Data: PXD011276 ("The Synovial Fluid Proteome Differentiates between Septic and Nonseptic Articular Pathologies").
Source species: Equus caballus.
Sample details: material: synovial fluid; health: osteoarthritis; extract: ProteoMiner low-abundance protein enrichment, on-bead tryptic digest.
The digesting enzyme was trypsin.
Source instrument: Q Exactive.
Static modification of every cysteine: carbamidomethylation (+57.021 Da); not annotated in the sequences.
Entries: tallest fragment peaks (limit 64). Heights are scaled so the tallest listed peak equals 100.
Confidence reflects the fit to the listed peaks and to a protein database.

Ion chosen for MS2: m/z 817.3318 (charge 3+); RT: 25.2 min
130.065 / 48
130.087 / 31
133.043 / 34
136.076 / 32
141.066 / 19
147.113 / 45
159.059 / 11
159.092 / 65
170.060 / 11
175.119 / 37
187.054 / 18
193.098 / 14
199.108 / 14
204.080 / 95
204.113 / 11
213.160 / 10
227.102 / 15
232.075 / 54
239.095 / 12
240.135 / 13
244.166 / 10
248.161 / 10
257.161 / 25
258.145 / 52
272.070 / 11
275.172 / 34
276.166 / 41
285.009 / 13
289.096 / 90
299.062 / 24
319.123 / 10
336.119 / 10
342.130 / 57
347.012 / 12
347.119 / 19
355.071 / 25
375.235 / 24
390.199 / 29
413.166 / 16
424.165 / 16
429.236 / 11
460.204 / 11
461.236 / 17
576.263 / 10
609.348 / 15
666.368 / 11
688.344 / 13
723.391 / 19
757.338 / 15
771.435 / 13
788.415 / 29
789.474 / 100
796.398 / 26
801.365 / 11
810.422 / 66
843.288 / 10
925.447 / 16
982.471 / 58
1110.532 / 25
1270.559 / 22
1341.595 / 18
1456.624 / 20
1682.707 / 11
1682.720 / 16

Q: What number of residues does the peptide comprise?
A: Its length is 23 residues.

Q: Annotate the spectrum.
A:
  175.119 y1 +R
  276.166 y2 +T
  375.235 y3 +V
  609.348 y5 +PH
  666.368 y6 +G
  723.391 y7 +G
  810.422 y8 +S
  925.447 y9 +D
  982.471 y10 +G
  1110.532 y11 +Q
  1270.559 y12 +C
  1341.595 y13 +A
  1456.624 y14 +D
  1682.720 y16 +PE
  232.075 b2 +CA
  289.096 b3 +G
  133.043 a1
  204.080 a2
  199.108 int PE-CO
  227.102 int PE
  336.119 int GYD
  342.130 int PED
  413.166 int PEDA
  136.076 imm(Y)

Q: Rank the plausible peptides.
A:
1) CAGYDSNPEDACQGDSGGPHVTR - very high, 99%

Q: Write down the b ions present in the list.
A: b2 and b3.

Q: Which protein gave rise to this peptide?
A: Coagulation factor X (F10, F6TDH5), residues 405 to 427.

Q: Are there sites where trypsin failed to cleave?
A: None.

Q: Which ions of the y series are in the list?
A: y1, y2, y3, y5, y6, y7, y8, y9, y10, y11, y12, y13, y14 and y16.